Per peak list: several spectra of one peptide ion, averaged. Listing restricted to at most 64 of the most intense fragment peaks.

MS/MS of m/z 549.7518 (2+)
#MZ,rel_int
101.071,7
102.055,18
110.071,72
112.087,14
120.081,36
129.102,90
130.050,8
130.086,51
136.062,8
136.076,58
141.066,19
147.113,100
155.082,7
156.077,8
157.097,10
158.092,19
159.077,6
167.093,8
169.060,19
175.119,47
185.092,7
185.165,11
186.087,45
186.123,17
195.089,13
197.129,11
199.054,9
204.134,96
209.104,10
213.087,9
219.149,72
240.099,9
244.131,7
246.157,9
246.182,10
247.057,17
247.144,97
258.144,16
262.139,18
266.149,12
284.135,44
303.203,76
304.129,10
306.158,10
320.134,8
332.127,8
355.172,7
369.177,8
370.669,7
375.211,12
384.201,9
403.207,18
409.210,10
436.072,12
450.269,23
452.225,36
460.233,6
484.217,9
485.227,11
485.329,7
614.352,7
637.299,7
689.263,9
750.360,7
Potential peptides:
1) ANYSNPPAHGA [very strong]
Formula: C47H67N15O16; Explained intensity: 25%; Cleavages seen: 5 of 10; From protein: Aspartate aminotransferase (aspC, P00509); Residues whose order the peaks leave open: A1-N2, S4-P6, H9-A11
Peak assignments: {"110.071": "H immonium", "136.076": "Y immonium", "158.092": "a2", "169.060": "b2-NH3", "186.087": "b2", "266.149": "PPA internal", "284.135": "y3", "306.158": "PAH internal", "332.127": "b3-NH3", "355.172": "y4", "403.207": "PPAH internal", "452.225": "y5", "460.233": "PPAHG internal", "750.360": "y8"}

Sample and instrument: Sample origin: Escherichia coli. The fragments were produced by HCD.